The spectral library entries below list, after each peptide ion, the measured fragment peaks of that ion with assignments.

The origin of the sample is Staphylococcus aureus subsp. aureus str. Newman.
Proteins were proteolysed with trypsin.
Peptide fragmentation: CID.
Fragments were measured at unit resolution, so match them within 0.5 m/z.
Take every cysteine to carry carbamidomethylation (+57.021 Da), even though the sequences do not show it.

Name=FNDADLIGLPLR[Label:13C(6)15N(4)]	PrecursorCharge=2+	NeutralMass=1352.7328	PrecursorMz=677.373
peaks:
262.07 2
377.20 10 b3
394.37 4
395.30 49 y3
403.37 2
448.21 4 b4
507.51 3
508.39 15 y4
518.27 2
528.29 4
529.28 2
545.30 4 b5-H2O
546.31 3
547.42 2
563.28 8 b5
564.41 9
565.44 100 y5
613.35 3
630.55 2
631.38 4
641.34 4
642.39 5
648.42 2
649.49 2
657.43 2
658.34 3 b6-H2O
659.48 13 b6-NH3
660.46 5 b6-NH3 13C
662.45 2
665.11 2
668.24 5
698.42 2
743.43 3
744.45 5
754.49 3
755.34 2
760.88 4
761.62 6
771.50 7 b7-H2O
772.43 19 b7-NH3
788.45 2
789.46 28 b7
790.44 3 b7 13C
791.68 14 y7
800.67 3
814.26 2
816.68 2
822.07 3
828.53 4 b8-H2O
829.45 5 b8-NH3
846.47 9 b8
850.90 2
858.65 4
906.62 21 y8
915.07 15
916.18 17
924.47 3
931.40 4
941.62 6 b9-H2O
942.55 9 b9-NH3
959.51 36 b9
960.52 2 b9 13C
977.69 6 y9
1092.72 13 y10
$$$$
Reliability: secure